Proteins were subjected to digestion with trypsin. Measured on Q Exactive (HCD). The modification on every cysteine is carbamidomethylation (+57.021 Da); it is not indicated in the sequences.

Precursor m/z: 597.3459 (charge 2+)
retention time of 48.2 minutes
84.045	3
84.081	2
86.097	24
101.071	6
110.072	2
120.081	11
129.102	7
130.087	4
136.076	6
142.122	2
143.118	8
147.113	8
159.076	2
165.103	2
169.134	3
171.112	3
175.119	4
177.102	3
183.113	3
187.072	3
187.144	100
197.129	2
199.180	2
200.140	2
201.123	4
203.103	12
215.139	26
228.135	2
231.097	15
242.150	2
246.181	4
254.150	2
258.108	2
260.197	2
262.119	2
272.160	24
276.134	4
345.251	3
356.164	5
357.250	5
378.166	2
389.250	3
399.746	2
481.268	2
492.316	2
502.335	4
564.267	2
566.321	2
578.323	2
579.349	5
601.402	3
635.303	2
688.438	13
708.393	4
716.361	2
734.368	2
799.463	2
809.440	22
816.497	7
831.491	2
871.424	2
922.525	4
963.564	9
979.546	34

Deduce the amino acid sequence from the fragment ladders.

A precursor at m/z 597.3459 with charge 2+ means a neutral mass of 1192.677 Da.

We read the y series from the C-terminus, starting from water plus a proton (19.018):
y1 147.113: +128.095 = K
y2 246.181: +99.068 = V
y3 345.251: +99.070 = V
y4 492.316: +147.065 = F
y5 579.349: +87.033 = S
y6 708.393: +129.044 = E
y7 809.440: +101.047 = T
y8 922.525: +113.085 = L/I
y9 979.546: +57.021 = G
End of the y ladder to MH+: 214.14 = possibly L/I + T

Here is the b series, read from the N-terminus and starting from a proton (1.007):
b2 215.139: +214.132 = possibly L/I + T
b3 272.160: +57.021 = G

Putting the steps together: <gap 214.132>GLTESFVVK. This is not a full sequence. Any L could be I.

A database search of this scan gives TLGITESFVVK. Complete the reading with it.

TL weighs 214.132, for the gap of 214.132.
Calculated mass 1192.670 Da; observed 1192.677 Da.

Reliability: good, 90%
Labelled peaks: 187.14 [a2+] | 979.55 [y9+] | 215.14 [b2+] | 86.10 [immonium L/I] | 272.16 [b3+] | 809.44 [y7+] | 231.10 [internal TE] | 203.10 [internal TE-CO] | 120.08 [immonium F] | 143.12 [internal LG-CO] | 147.11 [y1+] | 129.10 [y1-H2O+] | 579.35 [y5+] | 246.18 [y2+] | 708.39 [y6+] | 130.09 [y1-NH3+] | 922.53 [y8+] | 84.05 [immonium E-H2O] | 345.25 [y3+] | 171.11 [internal LG] | 84.08 [immonium K-NH3] | 492.32 [y4+] | 481.27 [y9-H2O++] | 197.13 [b2-H2O+] | 254.15 [b3-H2O+]